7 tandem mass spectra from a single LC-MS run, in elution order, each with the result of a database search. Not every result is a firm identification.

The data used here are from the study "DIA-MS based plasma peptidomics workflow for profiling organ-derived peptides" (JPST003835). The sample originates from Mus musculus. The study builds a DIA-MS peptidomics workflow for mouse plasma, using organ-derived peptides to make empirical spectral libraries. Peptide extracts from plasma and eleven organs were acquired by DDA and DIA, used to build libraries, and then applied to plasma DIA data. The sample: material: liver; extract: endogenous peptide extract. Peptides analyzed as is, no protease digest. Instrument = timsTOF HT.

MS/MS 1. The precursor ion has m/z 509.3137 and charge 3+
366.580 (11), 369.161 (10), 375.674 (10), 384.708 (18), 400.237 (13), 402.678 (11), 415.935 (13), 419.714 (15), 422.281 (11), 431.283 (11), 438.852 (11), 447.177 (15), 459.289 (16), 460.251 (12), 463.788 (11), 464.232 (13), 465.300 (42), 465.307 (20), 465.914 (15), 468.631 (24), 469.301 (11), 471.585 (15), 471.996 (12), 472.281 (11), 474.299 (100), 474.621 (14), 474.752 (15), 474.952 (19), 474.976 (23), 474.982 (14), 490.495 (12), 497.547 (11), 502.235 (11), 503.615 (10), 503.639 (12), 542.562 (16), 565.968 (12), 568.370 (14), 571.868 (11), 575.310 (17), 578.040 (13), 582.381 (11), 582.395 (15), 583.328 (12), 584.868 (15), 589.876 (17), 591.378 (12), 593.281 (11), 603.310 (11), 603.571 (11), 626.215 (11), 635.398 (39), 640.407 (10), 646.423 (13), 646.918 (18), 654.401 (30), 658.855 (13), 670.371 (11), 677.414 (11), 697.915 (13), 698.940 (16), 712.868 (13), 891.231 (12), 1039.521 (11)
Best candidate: (ac)-SKTLKKKKHWLS 90%
Elemental formula: C71H120N20O17
Residues whose order the peaks leave open: K2-L4, K8-W10, L11-S12
Assigned peaks:
366.580 11 unknown
369.161 10 unknown
375.674 10 unknown
384.708 18 unknown
400.237 13 unknown
402.678 11 unknown
415.935 13 unknown
419.714 15 unknown
422.281 11 unknown
431.283 11 unknown
438.852 11 unknown
447.177 15 unknown
459.289 16 unknown
460.251 12 unknown
463.788 11 y7^2+
464.232 13 unknown
465.300 42 unknown
465.307 20 unknown
465.914 15 unknown
468.631 24 unknown
469.301 11 unknown
471.585 15 unknown
471.996 12 unknown
472.281 11 b4
474.299 100 unknown
474.621 14 unknown
474.752 15 unknown
474.952 19 unknown
474.976 23 unknown
474.982 14 unknown
490.495 12 unknown
497.547 11 unknown
502.235 11 unknown
503.615 10 unknown
503.639 12 p-NH3^3+
542.562 16 unknown
565.968 12 unknown
568.370 14 unknown
571.868 11 unknown
575.310 17 unknown
578.040 13 unknown
582.381 11 unknown
582.395 15 unknown
583.328 12 unknown
584.868 15 unknown
589.876 17 unknown
591.378 12 unknown
593.281 11 unknown
603.310 11 unknown
603.571 11 unknown
626.215 11 unknown
635.398 39 unknown
640.407 10 unknown
646.423 13 unknown
646.918 18 unknown
654.401 30 b10^2+
658.855 13 unknown
670.371 11 y5
677.414 11 unknown
697.915 13 unknown
698.940 16 y11^2+
712.868 13 unknown
891.231 12 unknown
1039.521 11 unknown

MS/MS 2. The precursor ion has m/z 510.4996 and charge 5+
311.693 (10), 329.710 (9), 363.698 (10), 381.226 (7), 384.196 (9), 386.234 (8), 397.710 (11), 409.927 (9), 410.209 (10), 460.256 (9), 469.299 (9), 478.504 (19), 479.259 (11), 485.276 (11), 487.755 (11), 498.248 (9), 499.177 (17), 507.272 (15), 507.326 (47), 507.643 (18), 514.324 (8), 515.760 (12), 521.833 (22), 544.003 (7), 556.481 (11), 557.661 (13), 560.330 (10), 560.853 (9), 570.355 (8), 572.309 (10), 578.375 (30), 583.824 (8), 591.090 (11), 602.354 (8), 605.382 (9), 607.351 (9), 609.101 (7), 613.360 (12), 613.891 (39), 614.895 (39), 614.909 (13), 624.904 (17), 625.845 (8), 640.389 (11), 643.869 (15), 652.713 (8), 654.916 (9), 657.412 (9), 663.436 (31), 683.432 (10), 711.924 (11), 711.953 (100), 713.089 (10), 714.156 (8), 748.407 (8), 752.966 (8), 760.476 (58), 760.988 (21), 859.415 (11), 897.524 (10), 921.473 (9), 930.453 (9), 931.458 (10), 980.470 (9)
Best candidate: VADKKEETQPPVALKKEGIRRVG 90%
Elemental formula: C111H194N34O34
Residues whose order the peaks leave open: V1-Q9, K15-E17, G18-G23
Assigned peaks:
311.693 10 unknown
329.710 9 unknown
363.698 10 unknown
381.226 7 unknown
384.196 9 unknown
386.234 8 unknown
397.710 11 unknown
409.927 9 unknown
410.209 10 unknown
460.256 9 unknown
469.299 9 y4-H2O
478.504 19 unknown
479.259 11 unknown
485.276 11 unknown
487.755 11 unknown
498.248 9 unknown
499.177 17 unknown
507.272 15 unknown
507.326 47 y14^3+
507.643 18 unknown
514.324 8 unknown
515.760 12 unknown
521.833 22 y9^2+
544.003 7 unknown
556.481 11 unknown
557.661 13 unknown
560.330 10 unknown
560.853 9 unknown
570.355 8 unknown
572.309 10 unknown
578.375 30 y10^2+
583.824 8 unknown
591.090 11 unknown
602.354 8 unknown
605.382 9 y11-NH3^2+
607.351 9 unknown
609.101 7 unknown
613.360 12 unknown
613.891 39 y11^2+
614.895 39 unknown
614.909 13 unknown
624.904 17 unknown
625.845 8 unknown
640.389 11 y6-NH3
643.869 15 unknown
652.713 8 unknown
654.916 9 y12-NH3^2+
657.412 9 y6
663.436 31 y12^2+
683.432 10 unknown
711.924 11 unknown
711.953 100 y13^2+
713.089 10 unknown
714.156 8 unknown
748.407 8 unknown
752.966 8 unknown
760.476 58 y14^2+
760.988 21 unknown
859.415 11 unknown
897.524 10 y8-NH3
921.473 9 unknown
930.453 9 unknown
931.458 10 unknown
980.470 9 unknown

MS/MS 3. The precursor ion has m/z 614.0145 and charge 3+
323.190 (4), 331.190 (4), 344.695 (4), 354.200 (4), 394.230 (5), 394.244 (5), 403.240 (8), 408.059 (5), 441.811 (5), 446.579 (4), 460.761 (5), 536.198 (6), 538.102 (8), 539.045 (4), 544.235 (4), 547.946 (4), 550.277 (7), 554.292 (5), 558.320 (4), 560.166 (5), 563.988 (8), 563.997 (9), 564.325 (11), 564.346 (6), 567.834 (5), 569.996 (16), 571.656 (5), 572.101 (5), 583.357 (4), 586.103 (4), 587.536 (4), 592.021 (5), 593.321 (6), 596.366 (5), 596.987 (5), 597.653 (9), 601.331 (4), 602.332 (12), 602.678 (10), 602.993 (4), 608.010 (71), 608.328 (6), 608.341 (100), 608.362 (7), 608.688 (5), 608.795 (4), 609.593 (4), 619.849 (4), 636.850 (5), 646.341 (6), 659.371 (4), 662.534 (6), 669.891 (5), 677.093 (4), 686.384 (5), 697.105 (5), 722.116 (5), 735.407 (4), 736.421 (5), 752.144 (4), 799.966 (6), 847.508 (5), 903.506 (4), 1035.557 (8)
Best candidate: QNKVVHVNGFGKITGKN 60%
Assigned peaks:
323.190 4 unknown
331.190 4 unknown
344.695 4 b6-H2O^2+
354.200 4 unknown
394.230 5 b7-H2O^2+
394.244 5 unknown
403.240 8 b7^2+
408.059 5 unknown
441.811 5 unknown
446.579 4 unknown
460.761 5 unknown
536.198 6 unknown
538.102 8 unknown
539.045 4 unknown
544.235 4 unknown
547.946 4 unknown
550.277 7 unknown
554.292 5 unknown
558.320 4 unknown
560.166 5 unknown
563.988 8 unknown
563.997 9 unknown
564.325 11 unknown
564.346 6 unknown
567.834 5 unknown
569.996 16 unknown
571.656 5 unknown
572.101 5 unknown
583.357 4 unknown
586.103 4 unknown
587.536 4 unknown
592.021 5 unknown
593.321 6 unknown
596.366 5 unknown
596.987 5 unknown
597.653 9 unknown
601.331 4 unknown
602.332 12 unknown
602.678 10 unknown
602.993 4 unknown
608.010 71 p-H2O^3+
608.328 6 unknown
608.341 100 p-NH3^3+
608.362 7 unknown
608.688 5 unknown
608.795 4 unknown
609.593 4 unknown
619.849 4 unknown
636.850 5 unknown
646.341 6 b12-NH3^2+
659.371 4 unknown
662.534 6 unknown
669.891 5 unknown
677.093 4 unknown
686.384 5 unknown
697.105 5 unknown
722.116 5 unknown
735.407 4 y14^2+
736.421 5 unknown
752.144 4 unknown
799.966 6 unknown
847.508 5 unknown
903.506 4 y9-H2O
1035.557 8 y10

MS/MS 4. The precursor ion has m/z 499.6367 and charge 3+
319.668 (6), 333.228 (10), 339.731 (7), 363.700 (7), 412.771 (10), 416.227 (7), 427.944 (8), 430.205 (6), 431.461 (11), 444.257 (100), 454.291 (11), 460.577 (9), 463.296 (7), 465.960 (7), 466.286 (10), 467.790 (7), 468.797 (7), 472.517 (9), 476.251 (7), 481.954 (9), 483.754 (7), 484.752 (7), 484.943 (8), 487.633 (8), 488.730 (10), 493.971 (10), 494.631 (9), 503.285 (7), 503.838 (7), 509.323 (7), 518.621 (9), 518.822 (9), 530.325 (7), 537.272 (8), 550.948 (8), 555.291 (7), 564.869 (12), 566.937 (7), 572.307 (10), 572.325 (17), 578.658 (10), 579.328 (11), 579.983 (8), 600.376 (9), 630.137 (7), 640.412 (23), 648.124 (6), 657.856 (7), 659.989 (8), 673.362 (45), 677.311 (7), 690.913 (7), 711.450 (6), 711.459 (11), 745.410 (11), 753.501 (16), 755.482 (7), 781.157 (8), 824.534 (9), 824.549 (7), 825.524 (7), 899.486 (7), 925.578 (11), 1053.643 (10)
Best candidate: KRLLELATQPART 90%
Elemental formula: C65H117N21O19
Residues whose order the peaks leave open: K1-E5, P10-T13
Assigned peaks:
319.668 6 unknown
333.228 10 unknown
339.731 7 unknown
363.700 7 y7-H2O^2+
412.771 10 b7^2+
416.227 7 unknown
427.944 8 unknown
430.205 6 unknown
431.461 11 unknown
444.257 100 y4
454.291 11 b8-H2O^2+
460.577 9 unknown
463.296 7 b8^2+
465.960 7 unknown
466.286 10 unknown
467.790 7 unknown
468.797 7 unknown
472.517 9 unknown
476.251 7 unknown
481.954 9 unknown
483.754 7 unknown
484.752 7 unknown
484.943 8 unknown
487.633 8 unknown
488.730 10 unknown
493.971 10 unknown
494.631 9 unknown
503.285 7 unknown
503.838 7 unknown
509.323 7 unknown
518.621 9 unknown
518.822 9 unknown
530.325 7 unknown
537.272 8 unknown
550.948 8 unknown
555.291 7 y5-NH3
564.869 12 unknown
566.937 7 unknown
572.307 10 y5
572.325 17 unknown
578.658 10 unknown
579.328 11 unknown
579.983 8 unknown
600.376 9 unknown
630.137 7 unknown
640.412 23 b5
648.124 6 unknown
657.856 7 unknown
659.989 8 unknown
673.362 45 y6
677.311 7 unknown
690.913 7 unknown
711.450 6 unknown
711.459 11 unknown
745.410 11 unknown
753.501 16 b6
755.482 7 unknown
781.157 8 unknown
824.534 9 b7
824.549 7 unknown
825.524 7 unknown
899.486 7 unknown
925.578 11 b8
1053.643 10 b9

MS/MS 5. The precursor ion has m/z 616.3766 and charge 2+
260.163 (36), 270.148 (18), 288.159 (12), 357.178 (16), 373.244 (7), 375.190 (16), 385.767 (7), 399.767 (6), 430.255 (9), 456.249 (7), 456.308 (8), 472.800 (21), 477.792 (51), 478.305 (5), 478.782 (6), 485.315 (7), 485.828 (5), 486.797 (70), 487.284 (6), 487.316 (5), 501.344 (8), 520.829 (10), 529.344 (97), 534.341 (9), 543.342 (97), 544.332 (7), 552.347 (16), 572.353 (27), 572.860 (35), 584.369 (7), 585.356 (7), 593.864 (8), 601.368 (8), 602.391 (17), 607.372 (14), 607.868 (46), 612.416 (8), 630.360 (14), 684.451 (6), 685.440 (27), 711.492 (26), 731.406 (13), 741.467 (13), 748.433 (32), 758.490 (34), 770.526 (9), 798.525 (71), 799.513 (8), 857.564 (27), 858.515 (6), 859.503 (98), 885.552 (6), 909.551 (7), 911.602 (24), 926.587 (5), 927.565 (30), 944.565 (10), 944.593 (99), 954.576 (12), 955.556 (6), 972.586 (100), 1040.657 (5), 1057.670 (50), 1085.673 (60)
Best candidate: SSLSVRTKLLQ 99%
Elemental formula: C53H98N16O17
Residues whose order the peaks leave open: none
Assigned peaks:
260.163 36 y2
270.148 18 b3-H2O
288.159 12 b3
357.178 16 b4-H2O
373.244 7 y3
375.190 16 b4
385.767 7 unknown
399.767 6 unknown
430.255 9 b8^2+
456.249 7 b5-H2O
456.308 8 unknown
472.800 21 y8^2+
477.792 51 b9-H2O^2+
478.305 5 unknown
478.782 6 unknown
485.315 7 unknown
485.828 5 unknown
486.797 70 b9^2+
487.284 6 unknown
487.316 5 unknown
501.344 8 y4
520.829 10 y9-NH3^2+
529.344 97 y9^2+
534.341 9 b10-H2O^2+
543.342 97 b10^2+
544.332 7 unknown
552.347 16 unknown
572.353 27 unknown
572.860 35 y10^2+
584.369 7 unknown
585.356 7 y5-NH3
593.864 8 unknown
601.368 8 unknown
602.391 17 y5
607.372 14 p-H2O^2+
607.868 46 p-NH3^2+
612.416 8 unknown
630.360 14 b6
684.451 6 unknown
685.440 27 unknown
711.492 26 unknown
731.406 13 b7
741.467 13 y6-NH3
748.433 32 unknown
758.490 34 y6
770.526 9 unknown
798.525 71 unknown
799.513 8 unknown
857.564 27 y7
858.515 6 unknown
859.503 98 b8
885.552 6 unknown
909.551 7 unknown
911.602 24 unknown
926.587 5 y8-H2O
927.565 30 y8-NH3
944.565 10 unknown
944.593 99 y8
954.576 12 b9-H2O
955.556 6 b9-NH3
972.586 100 b9
1040.657 5 y9-NH3
1057.670 50 y9
1085.673 60 b10

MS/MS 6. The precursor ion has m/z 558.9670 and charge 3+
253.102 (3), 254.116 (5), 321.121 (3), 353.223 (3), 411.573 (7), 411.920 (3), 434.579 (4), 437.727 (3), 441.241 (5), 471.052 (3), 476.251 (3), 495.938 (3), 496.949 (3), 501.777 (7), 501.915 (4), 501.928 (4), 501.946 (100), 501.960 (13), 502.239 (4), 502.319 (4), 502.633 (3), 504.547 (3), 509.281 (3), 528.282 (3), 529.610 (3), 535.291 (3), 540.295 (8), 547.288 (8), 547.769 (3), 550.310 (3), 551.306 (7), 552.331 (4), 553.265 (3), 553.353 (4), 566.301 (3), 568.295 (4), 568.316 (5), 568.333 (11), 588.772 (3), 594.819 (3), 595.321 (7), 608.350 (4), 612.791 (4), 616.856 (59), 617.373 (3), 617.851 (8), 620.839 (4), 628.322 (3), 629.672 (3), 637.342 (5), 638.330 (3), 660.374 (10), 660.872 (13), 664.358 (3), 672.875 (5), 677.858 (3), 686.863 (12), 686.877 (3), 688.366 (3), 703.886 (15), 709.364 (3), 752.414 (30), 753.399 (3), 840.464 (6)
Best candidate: GNPSSPPVVDTAHGKVL 90%
Elemental formula: C73H119N21O24
Residues whose order the peaks leave open: G1-N2, P7-V9, D10-A12, H13-L17
Assigned peaks:
253.102 3 unknown
254.116 5 unknown
321.121 3 unknown
353.223 3 unknown
411.573 7 unknown
411.920 3 unknown
434.579 4 unknown
437.727 3 unknown
441.241 5 unknown
471.052 3 unknown
476.251 3 unknown
495.938 3 unknown
496.949 3 unknown
501.777 7 unknown
501.915 4 unknown
501.928 4 unknown
501.946 100 y15^3+
501.960 13 unknown
502.239 4 unknown
502.319 4 unknown
502.633 3 unknown
504.547 3 unknown
509.281 3 unknown
528.282 3 unknown
529.610 3 unknown
535.291 3 unknown
540.295 8 unknown
547.288 8 unknown
547.769 3 unknown
550.310 3 unknown
551.306 7 unknown
552.331 4 unknown
553.265 3 unknown
553.353 4 y5
566.301 3 unknown
568.295 4 unknown
568.316 5 unknown
568.333 11 y11^2+
588.772 3 unknown
594.819 3 unknown
595.321 7 unknown
608.350 4 y12-NH3^2+
612.791 4 unknown
616.856 59 y12^2+
617.373 3 unknown
617.851 8 unknown
620.839 4 unknown
628.322 3 unknown
629.672 3 unknown
637.342 5 unknown
638.330 3 unknown
660.374 10 y13^2+
660.872 13 y13^2+ iso1
664.358 3 unknown
672.875 5 unknown
677.858 3 unknown
686.863 12 unknown
686.877 3 unknown
688.366 3 unknown
703.886 15 y14^2+
709.364 3 unknown
752.414 30 y15^2+
753.399 3 unknown
840.464 6 y8

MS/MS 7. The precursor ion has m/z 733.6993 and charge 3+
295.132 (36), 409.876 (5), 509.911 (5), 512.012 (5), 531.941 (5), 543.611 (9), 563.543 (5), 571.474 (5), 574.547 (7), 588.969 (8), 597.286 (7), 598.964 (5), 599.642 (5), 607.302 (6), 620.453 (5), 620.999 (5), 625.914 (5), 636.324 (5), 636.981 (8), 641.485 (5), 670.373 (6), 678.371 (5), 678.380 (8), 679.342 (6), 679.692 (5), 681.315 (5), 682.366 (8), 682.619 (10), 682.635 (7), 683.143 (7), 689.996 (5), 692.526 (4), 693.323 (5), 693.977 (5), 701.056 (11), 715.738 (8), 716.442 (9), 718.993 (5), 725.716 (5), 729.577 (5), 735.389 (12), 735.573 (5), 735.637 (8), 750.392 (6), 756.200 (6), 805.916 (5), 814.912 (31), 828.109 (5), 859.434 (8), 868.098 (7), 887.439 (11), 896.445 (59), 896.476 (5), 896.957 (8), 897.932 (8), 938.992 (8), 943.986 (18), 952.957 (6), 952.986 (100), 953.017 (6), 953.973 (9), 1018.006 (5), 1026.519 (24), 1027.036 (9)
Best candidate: TSVATKKTEQGPPSSEYIFE 90%
Elemental formula: C97H151N23O35
Residues whose order the peaks leave open: T1-S15
Assigned peaks:
295.132 36 y2
409.876 5 unknown
509.911 5 unknown
512.012 5 unknown
531.941 5 unknown
543.611 9 unknown
563.543 5 unknown
571.474 5 unknown
574.547 7 unknown
588.969 8 unknown
597.286 7 unknown
598.964 5 unknown
599.642 5 unknown
607.302 6 unknown
620.453 5 unknown
620.999 5 unknown
625.914 5 unknown
636.324 5 unknown
636.981 8 unknown
641.485 5 unknown
670.373 6 unknown
678.371 5 unknown
678.380 8 unknown
679.342 6 unknown
679.692 5 unknown
681.315 5 unknown
682.366 8 unknown
682.619 10 unknown
682.635 7 unknown
683.143 7 unknown
689.996 5 unknown
692.526 4 unknown
693.323 5 unknown
693.977 5 unknown
701.056 11 unknown
715.738 8 unknown
716.442 9 unknown
718.993 5 unknown
725.716 5 unknown
729.577 5 unknown
735.389 12 unknown
735.573 5 unknown
735.637 8 unknown
750.392 6 b15^2+
756.200 6 unknown
805.916 5 unknown
814.912 31 b16^2+
828.109 5 unknown
859.434 8 unknown
868.098 7 unknown
887.439 11 b17-H2O^2+
896.445 59 b17^2+
896.476 5 unknown
896.957 8 unknown
897.932 8 unknown
938.992 8 unknown
943.986 18 b18-H2O^2+
952.957 6 unknown
952.986 100 b18^2+
953.017 6 unknown
953.973 9 unknown
1018.006 5 b19-NH3^2+
1026.519 24 b19^2+
1027.036 9 unknown